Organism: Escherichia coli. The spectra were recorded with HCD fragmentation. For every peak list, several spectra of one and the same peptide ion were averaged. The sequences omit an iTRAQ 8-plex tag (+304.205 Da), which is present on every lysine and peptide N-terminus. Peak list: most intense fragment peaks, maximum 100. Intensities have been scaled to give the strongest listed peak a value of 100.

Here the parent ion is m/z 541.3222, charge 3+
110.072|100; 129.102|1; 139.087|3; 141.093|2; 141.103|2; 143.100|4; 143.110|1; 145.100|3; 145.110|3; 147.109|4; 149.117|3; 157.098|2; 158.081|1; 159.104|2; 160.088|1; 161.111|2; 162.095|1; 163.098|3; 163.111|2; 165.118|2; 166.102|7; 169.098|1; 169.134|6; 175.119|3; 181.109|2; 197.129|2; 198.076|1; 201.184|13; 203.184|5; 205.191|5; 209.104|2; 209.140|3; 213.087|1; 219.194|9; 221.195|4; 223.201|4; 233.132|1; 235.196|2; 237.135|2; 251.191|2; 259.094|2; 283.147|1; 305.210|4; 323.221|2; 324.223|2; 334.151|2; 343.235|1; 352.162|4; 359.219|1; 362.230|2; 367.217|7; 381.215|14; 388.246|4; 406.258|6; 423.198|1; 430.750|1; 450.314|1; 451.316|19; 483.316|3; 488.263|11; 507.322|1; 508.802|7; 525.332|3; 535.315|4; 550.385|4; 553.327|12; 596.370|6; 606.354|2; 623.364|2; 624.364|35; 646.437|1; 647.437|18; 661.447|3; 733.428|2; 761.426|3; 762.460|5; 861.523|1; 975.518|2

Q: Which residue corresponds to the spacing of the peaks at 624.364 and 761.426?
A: The two peaks differ by 137.062; this matches histidine (H), residue mass 137.059.

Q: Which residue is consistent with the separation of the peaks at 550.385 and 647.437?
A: gap=97.052; residue=proline (P); residue mass=97.053

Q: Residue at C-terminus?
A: K, lysine.

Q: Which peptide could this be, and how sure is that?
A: TFAHVDPVK - firm

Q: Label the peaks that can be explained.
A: 110.07 immonium H, 169.13 internal PV-28, 181.11 internal AH-28, 197.13 internal PV, 209.10 internal AH, 209.14 internal HV-28, 213.09 internal DP, 237.14 internal HV, 305.21 tag ion, 324.22 y3(2+), 352.16 internal HVD, 381.22 b4(2+), 406.26 b1, 423.20 internal AHVD, 430.75 b5(2+), 451.32 y1, 488.26 b6(2+), 525.33 a2, 535.32 y7(2+), 550.39 y2, 553.33 b2, 596.37 a3, 606.35 b3-18, 624.36 b3, 647.44 y3, 733.43 a4, 761.43 b4, 762.46 y4, 975.52 b6

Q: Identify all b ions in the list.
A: b1, b2, b3, b4, b5 and b6.

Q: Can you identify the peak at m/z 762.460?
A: Peak m/z 762.460 -> y4: the last 4 residues (DPVK), charge 1+.

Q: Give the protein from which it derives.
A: Succinate dehydrogenase flavoprotein subunit (sdhA, P0AC41), residues 336 to 344.

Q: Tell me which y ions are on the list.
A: y1, y2, y3, y4 and y7.